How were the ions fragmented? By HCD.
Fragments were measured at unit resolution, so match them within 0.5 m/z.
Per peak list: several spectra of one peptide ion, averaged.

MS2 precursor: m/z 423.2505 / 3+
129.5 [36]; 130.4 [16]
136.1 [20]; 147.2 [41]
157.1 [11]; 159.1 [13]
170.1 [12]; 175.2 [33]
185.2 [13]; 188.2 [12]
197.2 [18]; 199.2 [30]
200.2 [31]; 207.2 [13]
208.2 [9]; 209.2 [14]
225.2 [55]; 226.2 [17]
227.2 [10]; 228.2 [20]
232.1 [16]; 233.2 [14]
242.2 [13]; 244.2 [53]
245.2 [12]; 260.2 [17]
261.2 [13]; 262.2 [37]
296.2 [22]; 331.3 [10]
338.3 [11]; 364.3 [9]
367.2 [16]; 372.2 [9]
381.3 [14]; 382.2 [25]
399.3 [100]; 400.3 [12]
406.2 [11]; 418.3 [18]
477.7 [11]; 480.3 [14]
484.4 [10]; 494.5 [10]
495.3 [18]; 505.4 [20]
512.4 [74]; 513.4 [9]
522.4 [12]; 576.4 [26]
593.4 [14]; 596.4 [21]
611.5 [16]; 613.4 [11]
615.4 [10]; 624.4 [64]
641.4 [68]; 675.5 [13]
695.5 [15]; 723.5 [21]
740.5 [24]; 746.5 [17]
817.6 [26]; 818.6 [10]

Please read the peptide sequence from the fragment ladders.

The precursor appears at m/z 423.2505 with charge 3+; its neutral mass is 1266.730 Da.

With water plus a proton (19.018) as the starting point, the y ladder from the C-terminus reads:
y1 147.2: +128.2 = K/Q
y2 260.2: +113.0 = L/I
y3 331.3: +71.1 = A
y4 418.3: +87.0 = S
y5 505.4: +87.1 = S
y6 576.4: +71.0 = A
y7 675.5: +99.1 = V
y8 746.5: +71.0 = A
y9 817.6: +71.1 = A
Intact peptide (MH+) less the final y ion: 450.1 = a stretch of undetermined residues

Beginning at a proton (1.007), read the b ions from the N-terminus:
b 522.4: +521.4 = a stretch of undetermined residues
b 593.4: +71.0 = A

So far the sequence reads {450.1}AAVASSAL(K/Q), with masses in place of the unread parts. Leu and Ile weigh the same, so both are written L.

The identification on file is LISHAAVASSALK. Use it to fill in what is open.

450.1: LISH, 450.259 by calculation
Calculated mass 1266.730 Da; observed 1266.730 Da.

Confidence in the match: 0.99
Peak labels: y1 147.2, a2 199.2, y6 576.4, y9 817.6, b8^2 382.2, y5 505.4, y4 418.3, y8 746.5, y2 260.2, b6 593.4, y2-H2O 242.2, y7 675.5, b5 522.4, y9 iso1 818.6, y3 331.3